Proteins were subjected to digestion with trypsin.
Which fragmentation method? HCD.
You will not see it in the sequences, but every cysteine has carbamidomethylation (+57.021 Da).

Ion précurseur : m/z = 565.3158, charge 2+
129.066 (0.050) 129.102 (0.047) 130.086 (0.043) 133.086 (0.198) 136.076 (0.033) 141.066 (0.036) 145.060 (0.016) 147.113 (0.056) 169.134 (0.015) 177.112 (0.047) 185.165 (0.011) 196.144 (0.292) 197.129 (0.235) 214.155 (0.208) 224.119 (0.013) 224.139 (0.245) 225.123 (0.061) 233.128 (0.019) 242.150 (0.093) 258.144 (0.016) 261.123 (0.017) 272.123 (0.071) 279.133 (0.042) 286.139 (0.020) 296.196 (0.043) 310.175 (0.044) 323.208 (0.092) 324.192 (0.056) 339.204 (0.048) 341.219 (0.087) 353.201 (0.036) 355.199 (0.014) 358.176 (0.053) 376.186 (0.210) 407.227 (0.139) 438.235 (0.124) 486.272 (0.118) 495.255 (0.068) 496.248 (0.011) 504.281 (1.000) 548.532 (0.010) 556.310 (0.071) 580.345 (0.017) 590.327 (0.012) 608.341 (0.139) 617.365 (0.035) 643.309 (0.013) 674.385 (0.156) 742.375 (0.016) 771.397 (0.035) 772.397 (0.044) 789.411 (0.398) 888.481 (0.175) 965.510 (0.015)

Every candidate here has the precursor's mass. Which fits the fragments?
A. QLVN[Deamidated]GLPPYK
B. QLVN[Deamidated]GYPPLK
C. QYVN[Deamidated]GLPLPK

Choice A (QLVN[Deamidated]GLPPYK). The matched b and y ions number 10 for A, 7 for B and 1 for C.

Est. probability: 99%
Interpreted peaks:
y1+: 147.11
y2+: 310.18
y3+: 407.23
y4+: 504.28
y5+: 617.37
y6+: 674.39
y7+: 789.41
y8+: 888.48
b2+: 242.15
b3+: 341.22
y1-H2O+: 129.10
y1-NH3+: 130.09
y4-H2O+: 486.27
b2-H2O+: 224.14
b2-NH3+: 225.12
b3-H2O+: 323.21
b3-NH3+: 324.19
b4-H2O+: 438.24
b5-H2O+: 495.26
b6-H2O+: 608.34
b9-H2O+: 965.51
a2+: 214.16
parent-H2O++: 556.31
int. PY-CO: 233.13
int. PY: 261.12
int. VN[Deamidated]G: 272.12
int. N[Deamidated]GL: 286.14
int. PPY: 358.18
immonium Y: 136.08